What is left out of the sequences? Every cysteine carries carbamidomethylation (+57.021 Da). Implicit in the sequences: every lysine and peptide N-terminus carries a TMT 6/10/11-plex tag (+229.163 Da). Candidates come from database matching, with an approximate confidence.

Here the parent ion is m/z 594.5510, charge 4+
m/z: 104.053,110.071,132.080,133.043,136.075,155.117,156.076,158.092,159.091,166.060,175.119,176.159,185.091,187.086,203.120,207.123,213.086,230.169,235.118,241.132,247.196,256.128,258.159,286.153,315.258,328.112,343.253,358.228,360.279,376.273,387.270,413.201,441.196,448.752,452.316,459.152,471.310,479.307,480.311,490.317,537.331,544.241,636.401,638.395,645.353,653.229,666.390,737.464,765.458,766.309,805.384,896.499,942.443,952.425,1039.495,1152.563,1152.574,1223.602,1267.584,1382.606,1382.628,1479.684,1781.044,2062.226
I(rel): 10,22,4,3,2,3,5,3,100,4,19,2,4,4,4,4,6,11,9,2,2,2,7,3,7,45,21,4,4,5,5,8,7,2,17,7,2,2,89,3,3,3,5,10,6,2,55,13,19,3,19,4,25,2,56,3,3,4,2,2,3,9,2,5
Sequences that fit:
* LHWVMPDDLPHCEEIVR: 99%
Modifications: only the fixed ones | Formula: C103[13C]4H164N27[15N]O29S2 | Precursor error: -0.7 ppm | Bond coverage: 13 of 16 | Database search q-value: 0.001 | Protein: Rab3 GTPase-activating protein catalytic subunit (NEMVEDRAFT_v1g80293, A7RGH8) | Residues whose order the peaks leave open: I15-V16
Ions assigned: 104.053: immonium M, 110.071: immonium H, 133.043: immonium C(cam), 158.092: y1-NH3, 159.091: immonium W, 175.119: y1, 185.091: int PD-CO, 207.123: int PH-CO, 213.086: int PD, 230.169: cleaved tag, 235.118: int PH, 258.159: int WV-CO, 286.153: int WV, 315.258: a1, 328.112: int PDD, 343.253: b1, 387.270: y3, 441.196: int PDDL, 448.752: b5++, 452.316: a2, 459.152: int MPDD, 480.311: b2, 638.395: a3, 645.353: y5, 653.229: int PHCEE, 666.390: b3, 737.464: a4, 765.458: b4, 805.384: y6, 896.499: b5, 942.443: y7, 1039.495: y8, 1152.574: y9, 1223.602: b8, 1382.628: y11, 1479.684: y12

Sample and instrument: Species sampled: Nematostella vectensis. Sample details: material: decellularized mesoglea (extracellular matrix). Digestion: trypsin. The data come from Q Exactive.